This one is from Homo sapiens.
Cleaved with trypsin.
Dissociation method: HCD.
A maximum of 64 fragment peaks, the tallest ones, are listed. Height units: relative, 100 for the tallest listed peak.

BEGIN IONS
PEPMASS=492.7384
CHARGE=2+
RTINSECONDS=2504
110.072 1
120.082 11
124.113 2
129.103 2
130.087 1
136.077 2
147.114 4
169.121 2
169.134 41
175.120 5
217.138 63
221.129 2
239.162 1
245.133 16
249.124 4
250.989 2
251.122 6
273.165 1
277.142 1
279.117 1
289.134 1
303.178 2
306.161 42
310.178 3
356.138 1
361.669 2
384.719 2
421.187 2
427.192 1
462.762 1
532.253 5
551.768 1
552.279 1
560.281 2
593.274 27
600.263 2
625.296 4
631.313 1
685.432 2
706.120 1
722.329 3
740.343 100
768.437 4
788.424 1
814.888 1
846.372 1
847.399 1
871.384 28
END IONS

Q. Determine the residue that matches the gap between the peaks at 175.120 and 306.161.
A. Gap 131.041: methionine (M), residue mass 131.040.

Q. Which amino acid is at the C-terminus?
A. Arginine, written R.

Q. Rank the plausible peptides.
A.
1. IMFTADMR (0.99)

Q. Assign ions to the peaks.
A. y6 at 740.343, a2 at 217.138, y2 at 306.161, y7 at 871.384, y5 at 593.274, b2 at 245.133, immonium F at 120.082, internal-MF-CO at 251.122, y1 at 175.120, internal-FT at 249.124, y6-H2O at 722.329, y3 at 421.187, y6-H2O(2+) at 361.669, internal-FT-CO at 221.129, y7-H2O(2+) at 427.192, y2-NH3 at 289.134, internal-MF at 279.117

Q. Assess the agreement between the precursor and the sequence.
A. Calculated m/z 492.7357 implies an error of +5.5 ppm.

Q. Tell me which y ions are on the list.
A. y1, y2, y3, y5, y6 and y7.

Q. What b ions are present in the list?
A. b2.

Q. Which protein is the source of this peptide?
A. Kelch-like protein 15 (KLHL15, Q96M94), residues 58 to 65.